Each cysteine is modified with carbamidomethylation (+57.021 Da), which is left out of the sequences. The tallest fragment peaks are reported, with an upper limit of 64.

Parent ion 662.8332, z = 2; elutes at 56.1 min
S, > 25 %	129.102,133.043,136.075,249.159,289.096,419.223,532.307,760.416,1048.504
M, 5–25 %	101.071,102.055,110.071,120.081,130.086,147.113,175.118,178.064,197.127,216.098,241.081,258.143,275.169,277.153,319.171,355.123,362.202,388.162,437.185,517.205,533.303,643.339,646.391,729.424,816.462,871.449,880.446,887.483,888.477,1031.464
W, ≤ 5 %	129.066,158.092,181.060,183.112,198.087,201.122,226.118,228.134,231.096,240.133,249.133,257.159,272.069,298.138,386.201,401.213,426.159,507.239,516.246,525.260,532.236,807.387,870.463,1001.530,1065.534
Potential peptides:
1) YICQVEIGSQK (99%)
Formula: C57H93N15O19S
Calculated monoisotopic mass: 1323.6493 Da
Error: +1.9 ppm
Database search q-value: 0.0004
From protein: Ig-like domain-containing protein (MEDL_45308, A0A8S3TS56)
Neutral mass: 1323.652 Da
Stretches of unproven order: Y1-I2, V5-E6
Peaks accounted for: imm. Q 101.071, imm. E 102.055, y(1)-H2O 129.102, y(1)-NH3 130.086, imm. C(cam) 133.043, imm. Y 136.075, y(1) 147.113, internal-SQ-H2O 198.087, internal-SQ 216.098, internal-QV 228.134, a(2) 249.159, y(2)-H2O 257.159, y(2)-NH3 258.143, y(2) 275.169, b(2) 277.153, internal-CQ 289.096, y(3) 362.202, internal-IGSQ 386.201, internal-CQV 388.162, y(4)-H2O 401.213, y(4) 419.223, b(3) 437.185, y(9)-NH3(2+) 516.246, internal-CQVE 517.205, y(5) 532.307, y(6)-H2O 643.339, y(7) 760.416, y(8)-H2O 870.463, y(8)-NH3 871.449, y(8) 888.477, y(9) 1048.504

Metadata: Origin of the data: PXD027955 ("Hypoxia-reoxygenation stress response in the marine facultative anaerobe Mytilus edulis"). Origin (species): Mytilus edulis. Conditions of this sample: material: digestive gland mitochondria; extract: phosphoprotein enrichment; treatment: normoxic control. Enzymatic digestion was performed using trypsin. Note that the instrument was Q Exactive.